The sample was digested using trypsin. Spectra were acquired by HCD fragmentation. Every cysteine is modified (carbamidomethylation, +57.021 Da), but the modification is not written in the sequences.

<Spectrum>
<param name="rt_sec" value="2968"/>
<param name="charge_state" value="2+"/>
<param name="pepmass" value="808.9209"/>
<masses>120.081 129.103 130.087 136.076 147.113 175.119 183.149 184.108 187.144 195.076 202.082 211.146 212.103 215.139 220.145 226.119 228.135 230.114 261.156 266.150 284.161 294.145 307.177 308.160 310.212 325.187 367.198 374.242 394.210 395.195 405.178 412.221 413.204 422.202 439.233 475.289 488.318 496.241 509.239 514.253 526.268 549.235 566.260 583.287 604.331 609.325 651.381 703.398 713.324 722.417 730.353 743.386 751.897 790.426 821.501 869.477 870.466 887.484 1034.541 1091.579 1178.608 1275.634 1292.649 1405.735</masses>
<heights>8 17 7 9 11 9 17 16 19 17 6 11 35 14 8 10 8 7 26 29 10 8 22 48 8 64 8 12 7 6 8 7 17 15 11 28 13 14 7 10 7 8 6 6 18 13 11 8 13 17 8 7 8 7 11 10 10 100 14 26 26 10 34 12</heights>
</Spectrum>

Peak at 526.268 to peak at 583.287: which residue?
Between the peaks lies a gap of 57.019, matching glycine (G), for which the residue mass is 57.021.

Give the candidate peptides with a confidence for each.
NPLNSGFPSVETLNK
Estimated probability: 99%
Close rivals: nothing close

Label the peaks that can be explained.
147.113,y1
261.156,y2
374.242,y3
475.289,y4
604.331,y5
703.398,y6
790.426,y7
887.484,y8
1091.579,y10
1178.608,y11
1292.649,y12
1405.735,y13
751.897,y14++
212.103,b2
325.187,b3
439.233,b4
526.268,b5
583.287,b6
730.353,b7
129.103,y1-H2O
130.087,y1-NH3
869.477,y8-H2O
870.466,y8-NH3
1275.634,y12-NH3
743.386,y14-NH3++
195.076,b2-NH3
307.177,b3-H2O
308.160,b3-NH3
422.202,b4-NH3
509.239,b5-NH3
566.260,b6-NH3
713.324,b7-NH3
184.108,a2
183.149,internal PL-CO
187.144,internal TL-CO
202.082,internal NS
211.146,internal PL
215.139,internal TL
228.135,internal LN
266.150,internal PSV-H2O
284.161,internal PSV
412.221,internal PLNS
413.204,internal PSVE
514.253,internal PSVET
120.081,immonium F

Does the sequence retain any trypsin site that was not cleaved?
No site was missed.

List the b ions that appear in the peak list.
b2, b3, b4, b5, b6 and b7.

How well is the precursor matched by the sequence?
The computed m/z is 808.9176; the error is therefore +4.1 ppm.